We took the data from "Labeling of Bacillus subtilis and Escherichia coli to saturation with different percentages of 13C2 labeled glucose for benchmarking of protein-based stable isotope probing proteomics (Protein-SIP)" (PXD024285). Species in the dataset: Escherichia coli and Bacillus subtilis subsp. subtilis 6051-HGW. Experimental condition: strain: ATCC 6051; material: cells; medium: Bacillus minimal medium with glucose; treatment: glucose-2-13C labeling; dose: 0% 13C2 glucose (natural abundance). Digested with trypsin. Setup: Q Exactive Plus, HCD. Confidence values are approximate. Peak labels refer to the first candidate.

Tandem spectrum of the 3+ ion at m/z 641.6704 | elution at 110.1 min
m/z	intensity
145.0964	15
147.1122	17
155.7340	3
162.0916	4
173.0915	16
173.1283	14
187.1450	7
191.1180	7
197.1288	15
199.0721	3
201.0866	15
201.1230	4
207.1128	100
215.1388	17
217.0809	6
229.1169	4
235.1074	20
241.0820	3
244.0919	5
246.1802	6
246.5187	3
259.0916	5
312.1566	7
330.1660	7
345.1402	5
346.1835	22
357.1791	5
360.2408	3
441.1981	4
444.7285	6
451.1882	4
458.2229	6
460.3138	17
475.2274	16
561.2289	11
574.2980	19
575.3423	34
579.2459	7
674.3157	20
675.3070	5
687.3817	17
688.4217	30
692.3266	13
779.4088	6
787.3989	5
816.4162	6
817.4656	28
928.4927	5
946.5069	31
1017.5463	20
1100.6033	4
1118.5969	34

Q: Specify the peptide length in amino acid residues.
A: Residues: 17.

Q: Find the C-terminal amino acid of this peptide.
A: K = lysine.

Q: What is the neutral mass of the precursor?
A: M = (m/z − 1.00728) × 3 = 1921.989 Da.

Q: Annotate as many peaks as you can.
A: y1 +K 147.1122, y2 +V 246.1802, y4 +TL 460.3138, y5 +D 575.3423, y6 +I 688.4217, y7 +E 817.4656, y8 +E 946.5069, y9 +A 1017.5463, y10 +T 1118.5969, b2 +SF 235.1074, b4 +TD 451.1882, b5 +Q 579.2459, b6 +L 692.3266, y8-H2O 928.4927, b5-H2O 561.2289, b6-H2O 674.3157, b6-NH3 675.3070, b7-H2O 787.3989, a2 207.1128, int. TA-CO 145.0964, int. TA 173.0915, int. LT-CO 187.1450, int. LT-H2O 197.1288, int. TD-H2O 199.0721, int. AE 201.0866, int. ID-CO 201.1230, int. LT 215.1388, int. TD 217.0809, int. ID 229.1169, int. EE-H2O 241.0820, int. DQ 244.0919, int. EE 259.0916, int. IDT-H2O 312.1566, int. IDT 330.1660, int. TDQ 345.1402, int. DQL 357.1791, int. TDQL 458.2229

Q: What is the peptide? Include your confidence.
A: SFTDQLLTAEEIDTLVK
Posterior probability: 0.99
Alternative assignments: -

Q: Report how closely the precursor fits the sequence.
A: The error is +0.5 ppm relative to the theoretical m/z of 641.6701.

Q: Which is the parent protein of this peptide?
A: FMN reductase (NADPH) (nfrA1, P39605, Bacillus subtilis), residues 16 to 32.

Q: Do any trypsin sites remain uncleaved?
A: Missed sites: 0.